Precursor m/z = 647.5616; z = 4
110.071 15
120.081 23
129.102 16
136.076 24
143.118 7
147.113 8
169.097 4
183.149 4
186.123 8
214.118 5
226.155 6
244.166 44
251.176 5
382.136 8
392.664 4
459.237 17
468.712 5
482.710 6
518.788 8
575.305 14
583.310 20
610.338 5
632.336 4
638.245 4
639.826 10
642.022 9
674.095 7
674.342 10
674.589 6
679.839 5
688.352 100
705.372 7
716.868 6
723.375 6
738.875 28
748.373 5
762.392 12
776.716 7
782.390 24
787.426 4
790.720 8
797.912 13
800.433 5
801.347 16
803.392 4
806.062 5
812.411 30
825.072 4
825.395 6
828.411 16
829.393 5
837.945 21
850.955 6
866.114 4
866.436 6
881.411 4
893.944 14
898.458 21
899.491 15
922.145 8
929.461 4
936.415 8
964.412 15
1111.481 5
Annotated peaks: 632.336 y6, 575.305 y10(2+), 639.826 y11(2+) +E, 688.352 y12(2+) +P, 459.237 y12(3+), 738.875 y13(2+) +T, 812.411 y14(2+) +F, 893.944 y15(2+) +Y, 929.461 y16(2+) +A, 806.062 y20(3+), 801.347 b7, 964.412 b8 +Y, 482.710 b8(2+), 1111.481 b9 +F, 679.839 y12-17(2+), 392.664 b7-17(2+), 936.415 a8, 169.097 internal PA, 120.081 immonium F, 136.076 immonium Y
Match: NGC(+71.04)RMPAYFTPEFVRDEIASGR
Match confidence: 35%
Competing matches: something unlisted [65%]

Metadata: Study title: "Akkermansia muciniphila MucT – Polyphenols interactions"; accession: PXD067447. The biological source of the sample is Akkermansia muciniphila ATCC BAA-835. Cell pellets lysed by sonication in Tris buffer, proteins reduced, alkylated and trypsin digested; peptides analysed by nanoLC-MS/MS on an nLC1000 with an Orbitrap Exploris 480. Recorded for this sample: strain: MucT (ATCC BAA-835); material: cells; medium: basal medium; treatment: vehicle control; time: 21 h. Proteins were subjected to digestion with trypsin. Acquisition details: instrument Orbitrap Exploris 480, fragmentation HCD.